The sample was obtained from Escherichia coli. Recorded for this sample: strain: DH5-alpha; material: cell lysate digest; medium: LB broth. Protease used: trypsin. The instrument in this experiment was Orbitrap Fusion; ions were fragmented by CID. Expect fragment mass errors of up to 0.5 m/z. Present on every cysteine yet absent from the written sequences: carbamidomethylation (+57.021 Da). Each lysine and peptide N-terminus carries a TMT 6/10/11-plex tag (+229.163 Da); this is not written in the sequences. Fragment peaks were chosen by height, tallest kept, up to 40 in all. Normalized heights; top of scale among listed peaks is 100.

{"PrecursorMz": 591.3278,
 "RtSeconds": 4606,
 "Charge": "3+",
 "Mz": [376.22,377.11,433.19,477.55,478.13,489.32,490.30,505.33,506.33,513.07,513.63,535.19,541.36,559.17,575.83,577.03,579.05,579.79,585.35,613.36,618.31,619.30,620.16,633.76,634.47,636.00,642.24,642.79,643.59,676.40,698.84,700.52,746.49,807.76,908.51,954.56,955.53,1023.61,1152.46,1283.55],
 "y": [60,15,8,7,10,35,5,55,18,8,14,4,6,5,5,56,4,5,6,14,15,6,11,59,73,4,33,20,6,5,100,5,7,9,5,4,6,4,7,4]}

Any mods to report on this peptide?
No, none.

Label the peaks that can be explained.
376.22 y1 +K
489.32 y2 +I
620.16 y3 +M
433.19 y5^2 +DE
908.51 b6
1152.46 b8 +DE
577.03 b8^2
1283.55 b9 +M
642.24 b9^2
698.84 b10^2 or y10^2
585.35 p-H2O^3
490.30 y2+i

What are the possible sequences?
{"FSTELTDEMIK": "near certain"}